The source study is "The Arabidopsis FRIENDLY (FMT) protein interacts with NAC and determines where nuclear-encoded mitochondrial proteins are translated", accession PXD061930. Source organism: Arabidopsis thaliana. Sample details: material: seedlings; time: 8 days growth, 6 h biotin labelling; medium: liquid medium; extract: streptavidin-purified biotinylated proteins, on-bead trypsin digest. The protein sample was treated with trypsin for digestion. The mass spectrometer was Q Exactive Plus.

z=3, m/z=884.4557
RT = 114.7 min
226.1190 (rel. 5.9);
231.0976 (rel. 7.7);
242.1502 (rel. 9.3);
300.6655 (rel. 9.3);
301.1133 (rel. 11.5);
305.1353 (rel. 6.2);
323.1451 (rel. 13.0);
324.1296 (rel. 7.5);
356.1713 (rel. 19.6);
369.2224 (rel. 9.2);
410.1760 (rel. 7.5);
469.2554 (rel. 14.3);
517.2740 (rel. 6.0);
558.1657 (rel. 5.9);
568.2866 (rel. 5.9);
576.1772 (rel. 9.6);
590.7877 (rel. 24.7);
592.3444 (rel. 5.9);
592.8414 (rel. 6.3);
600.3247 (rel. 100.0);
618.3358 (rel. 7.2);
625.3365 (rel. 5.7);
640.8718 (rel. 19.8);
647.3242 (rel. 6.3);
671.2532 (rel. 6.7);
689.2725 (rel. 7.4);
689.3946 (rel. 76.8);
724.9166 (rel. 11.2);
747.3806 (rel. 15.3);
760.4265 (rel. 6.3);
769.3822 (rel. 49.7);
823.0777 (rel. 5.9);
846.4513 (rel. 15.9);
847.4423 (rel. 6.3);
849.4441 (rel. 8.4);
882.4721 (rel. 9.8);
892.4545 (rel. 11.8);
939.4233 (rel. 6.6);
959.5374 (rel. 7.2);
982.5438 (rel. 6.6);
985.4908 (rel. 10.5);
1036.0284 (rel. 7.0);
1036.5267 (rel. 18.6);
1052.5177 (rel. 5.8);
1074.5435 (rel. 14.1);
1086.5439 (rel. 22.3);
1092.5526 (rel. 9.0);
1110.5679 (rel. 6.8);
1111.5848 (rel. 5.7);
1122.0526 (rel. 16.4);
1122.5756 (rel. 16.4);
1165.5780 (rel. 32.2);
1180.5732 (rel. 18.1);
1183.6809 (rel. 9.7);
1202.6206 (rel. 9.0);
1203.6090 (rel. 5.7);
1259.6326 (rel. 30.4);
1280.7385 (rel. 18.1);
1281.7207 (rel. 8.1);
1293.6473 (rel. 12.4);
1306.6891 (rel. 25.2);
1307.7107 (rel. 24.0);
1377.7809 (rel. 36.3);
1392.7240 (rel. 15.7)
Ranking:
* LQVEHPVTEM(+15.99)IVGQDLVEW(+15.99)QIR, probability 70%
* another sequence or form, probability 30%
Neutral mass: 2650.345 Da
Matched peaks:
- 242.15: b2
- 301.11: internal-GQD
- 517.27: b9++
- 590.79: b10++
- 600.32: y4-H2O
- 618.34: y4
- 647.32: b11++
- 747.38: y5
- 846.45: y6
- 959.54: y7
- 1074.54: y8
- 1180.57: b10
- 1202.62: y9
- 1259.63: y10
- 1293.65: b11
- 1392.72: b12